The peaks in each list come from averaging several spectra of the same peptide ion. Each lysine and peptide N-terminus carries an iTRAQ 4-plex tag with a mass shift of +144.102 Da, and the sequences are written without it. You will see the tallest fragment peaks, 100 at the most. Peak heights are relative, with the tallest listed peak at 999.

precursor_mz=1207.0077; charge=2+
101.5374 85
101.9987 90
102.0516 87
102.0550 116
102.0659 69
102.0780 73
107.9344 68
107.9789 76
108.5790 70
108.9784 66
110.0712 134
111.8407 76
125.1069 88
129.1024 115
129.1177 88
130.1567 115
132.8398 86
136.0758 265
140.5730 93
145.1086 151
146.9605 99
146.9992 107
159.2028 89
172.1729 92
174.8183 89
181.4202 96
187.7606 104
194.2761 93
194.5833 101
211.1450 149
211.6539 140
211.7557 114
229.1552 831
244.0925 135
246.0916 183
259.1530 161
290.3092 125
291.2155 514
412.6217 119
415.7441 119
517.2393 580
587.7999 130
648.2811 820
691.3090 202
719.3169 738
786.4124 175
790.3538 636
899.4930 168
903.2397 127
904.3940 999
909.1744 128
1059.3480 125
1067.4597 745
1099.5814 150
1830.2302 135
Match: NEEMAANYLFENMNDFTSE (fairly confident, 90%)
Share of listed intensity explained: 49% | Bond coverage: 7 of 18
Assigned peaks:
immonium E: 102.06
immonium Y: 136.08
whole tag: 145.11
internal EN: 244.09
internal NM: 246.09
b1: 259.15
b3: 517.24
b4: 648.28
b5: 719.32
b6: 790.35
b7: 904.39
b8: 1067.46

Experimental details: Organism of origin: Plasmodium falciparum. The spectra were recorded with HCD fragmentation.